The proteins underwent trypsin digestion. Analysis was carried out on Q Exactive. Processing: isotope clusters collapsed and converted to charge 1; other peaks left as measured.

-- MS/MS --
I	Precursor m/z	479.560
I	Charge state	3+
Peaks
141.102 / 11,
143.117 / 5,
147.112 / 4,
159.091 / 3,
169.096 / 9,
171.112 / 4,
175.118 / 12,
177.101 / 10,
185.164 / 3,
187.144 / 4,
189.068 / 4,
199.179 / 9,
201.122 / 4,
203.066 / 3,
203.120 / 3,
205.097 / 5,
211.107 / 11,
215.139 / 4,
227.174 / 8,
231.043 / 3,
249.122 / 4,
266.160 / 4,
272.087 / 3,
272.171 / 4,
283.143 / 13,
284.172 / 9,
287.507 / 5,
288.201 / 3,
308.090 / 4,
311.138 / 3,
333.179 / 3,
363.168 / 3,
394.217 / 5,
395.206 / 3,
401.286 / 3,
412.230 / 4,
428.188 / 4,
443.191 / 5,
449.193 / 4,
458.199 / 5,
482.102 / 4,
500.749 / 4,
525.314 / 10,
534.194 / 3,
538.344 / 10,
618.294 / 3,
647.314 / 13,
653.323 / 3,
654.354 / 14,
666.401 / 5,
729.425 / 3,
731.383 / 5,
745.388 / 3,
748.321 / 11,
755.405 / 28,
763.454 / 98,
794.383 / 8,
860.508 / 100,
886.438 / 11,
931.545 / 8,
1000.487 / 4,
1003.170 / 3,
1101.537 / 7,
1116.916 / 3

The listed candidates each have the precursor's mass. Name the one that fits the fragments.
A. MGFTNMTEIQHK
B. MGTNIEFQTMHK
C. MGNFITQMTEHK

Candidate A: MGFTNMTEIQHK. In terms of matched b and y ions, the counts are 12 for A, 4 for B and 4 for C.

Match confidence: 99%
Matched peaks:
y1	147.112
b2	189.068
y2-H2O	266.160
y2	284.172
y3-H2O	394.217
y3-NH3	395.206
y3	412.230
y8++	500.749
y4	525.314
b5-NH3	534.194
y11++	653.323
y5	654.354
y6	755.405
y7	886.438
y8	1000.487
y9	1101.537